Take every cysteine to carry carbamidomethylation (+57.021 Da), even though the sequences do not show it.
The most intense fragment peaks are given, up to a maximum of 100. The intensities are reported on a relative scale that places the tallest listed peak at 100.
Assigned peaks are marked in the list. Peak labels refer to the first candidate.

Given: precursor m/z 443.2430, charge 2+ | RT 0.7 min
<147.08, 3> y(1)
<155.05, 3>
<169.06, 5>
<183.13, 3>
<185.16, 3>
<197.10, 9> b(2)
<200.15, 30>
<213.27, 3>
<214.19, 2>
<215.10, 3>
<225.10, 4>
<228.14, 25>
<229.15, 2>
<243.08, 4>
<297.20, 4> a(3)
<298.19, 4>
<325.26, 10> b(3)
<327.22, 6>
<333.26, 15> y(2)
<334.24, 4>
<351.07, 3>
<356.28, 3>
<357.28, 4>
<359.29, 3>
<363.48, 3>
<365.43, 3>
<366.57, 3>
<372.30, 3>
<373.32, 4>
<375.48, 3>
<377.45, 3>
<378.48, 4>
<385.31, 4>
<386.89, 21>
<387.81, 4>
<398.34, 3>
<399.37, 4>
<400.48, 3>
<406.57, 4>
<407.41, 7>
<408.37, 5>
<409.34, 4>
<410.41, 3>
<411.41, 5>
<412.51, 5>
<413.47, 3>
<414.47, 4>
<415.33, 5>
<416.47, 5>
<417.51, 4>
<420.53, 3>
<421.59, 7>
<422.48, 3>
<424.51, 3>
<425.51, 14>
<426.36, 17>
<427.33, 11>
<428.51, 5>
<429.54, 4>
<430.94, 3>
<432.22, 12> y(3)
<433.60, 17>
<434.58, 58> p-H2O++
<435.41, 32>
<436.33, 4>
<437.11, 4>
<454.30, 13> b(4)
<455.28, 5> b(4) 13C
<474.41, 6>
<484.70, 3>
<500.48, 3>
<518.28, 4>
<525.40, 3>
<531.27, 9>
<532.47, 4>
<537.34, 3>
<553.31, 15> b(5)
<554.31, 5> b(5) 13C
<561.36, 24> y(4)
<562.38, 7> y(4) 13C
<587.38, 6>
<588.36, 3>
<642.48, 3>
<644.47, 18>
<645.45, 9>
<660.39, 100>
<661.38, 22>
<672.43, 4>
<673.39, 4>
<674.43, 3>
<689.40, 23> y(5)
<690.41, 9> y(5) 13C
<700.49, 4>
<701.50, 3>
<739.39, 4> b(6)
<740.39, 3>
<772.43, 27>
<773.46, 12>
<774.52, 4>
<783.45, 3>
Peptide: [Delta:H(2)C(2)]-LGQEVWK
ID confidence: 75%
Not ruled out: another sequence or form (25%)

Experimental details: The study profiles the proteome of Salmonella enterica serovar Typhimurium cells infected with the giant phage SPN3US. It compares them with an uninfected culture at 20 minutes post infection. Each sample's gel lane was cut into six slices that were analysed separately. The proteins had been digested by trypsin. Source instrument: LTQ Orbitrap Velos. Fragment m/z values are accurate only to about 0.5.